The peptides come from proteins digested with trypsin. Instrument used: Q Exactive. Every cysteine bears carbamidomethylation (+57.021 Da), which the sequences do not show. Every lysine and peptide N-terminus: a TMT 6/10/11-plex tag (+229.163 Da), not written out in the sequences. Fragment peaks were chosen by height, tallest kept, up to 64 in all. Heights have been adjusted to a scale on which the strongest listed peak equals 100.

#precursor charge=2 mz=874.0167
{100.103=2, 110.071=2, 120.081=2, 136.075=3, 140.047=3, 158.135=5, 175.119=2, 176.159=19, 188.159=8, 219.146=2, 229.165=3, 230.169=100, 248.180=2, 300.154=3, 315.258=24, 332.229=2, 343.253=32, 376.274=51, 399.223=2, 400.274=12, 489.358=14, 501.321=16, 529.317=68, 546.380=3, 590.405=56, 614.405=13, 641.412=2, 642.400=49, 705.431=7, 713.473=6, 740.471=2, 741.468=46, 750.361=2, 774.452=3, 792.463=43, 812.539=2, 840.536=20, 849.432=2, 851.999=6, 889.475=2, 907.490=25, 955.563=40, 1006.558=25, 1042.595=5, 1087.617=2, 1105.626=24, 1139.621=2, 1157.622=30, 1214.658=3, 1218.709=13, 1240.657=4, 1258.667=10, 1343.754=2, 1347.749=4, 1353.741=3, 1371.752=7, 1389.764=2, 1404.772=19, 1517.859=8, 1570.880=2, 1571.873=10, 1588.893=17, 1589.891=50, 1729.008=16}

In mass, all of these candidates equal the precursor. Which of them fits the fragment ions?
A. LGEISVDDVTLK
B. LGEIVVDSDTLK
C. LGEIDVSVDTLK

B, that is, LGEIVVDSDTLK.

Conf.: secure, 99%
Fragment matches: 230.169: cleaved tag | 529.317: b3 | 590.405: y3 | 376.274: y1 | 642.400: b4 | 741.468: b5 | 792.463: y5 | 955.563: b7 | 343.253: b1 | 1157.622: b9 | 1006.558: y7 | 907.490: y6 | 315.258: a1 | 1105.626: y8 | 840.536: b6 | 1404.772: y11 | 501.321: a3 | 489.358: y2 | 614.405: a4 | 1218.709: y9 | 400.274: b2 | 1258.667: b10 | 1371.752: b11 | 705.431: y4 | 713.473: a5 | 1042.595: b8 | 1347.749: y10 | 1240.657: b10-H2O | 300.154: GEI internal | 1353.741: b11-H2O | 774.452: y5-H2O | 399.223: GEIV internal | 812.539: a6 | 1343.754: a11 | 1139.621: b9-H2O | 889.475: y6-H2O | 1087.617: y8-H2O